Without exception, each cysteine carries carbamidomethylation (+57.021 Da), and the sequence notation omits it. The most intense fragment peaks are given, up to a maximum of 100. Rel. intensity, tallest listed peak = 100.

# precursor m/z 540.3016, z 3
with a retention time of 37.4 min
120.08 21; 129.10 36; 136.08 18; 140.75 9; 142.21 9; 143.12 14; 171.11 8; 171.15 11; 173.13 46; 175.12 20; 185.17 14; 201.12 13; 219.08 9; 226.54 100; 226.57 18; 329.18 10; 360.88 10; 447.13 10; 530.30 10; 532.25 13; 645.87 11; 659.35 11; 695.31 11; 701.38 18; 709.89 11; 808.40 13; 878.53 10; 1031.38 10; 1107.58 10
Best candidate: SIQLKDKFENLGAR (prob. 0.90)
Modified residues: none; Molecular formula: C71H119N21O22; Theoretical neutral mass: 1617.8839 Da; Cleavages seen: 5 of 13; Order not fixed by the main ion series: S1-I2, L4-F8, N10-A13
Annotation:
mz,ion
120.08,imm(F)
173.13,a2
175.12,y1
201.12,b2
329.18,b3
530.30,y5
645.87,y11++
659.35,y6
701.38,y12-NH3++
709.89,y12++

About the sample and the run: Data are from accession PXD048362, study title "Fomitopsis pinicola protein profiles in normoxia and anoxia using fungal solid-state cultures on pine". The sample was prepared from Fomitopsis pinicola. For digestion, trypsin was used. The instrument used was Orbitrap Exploris 480.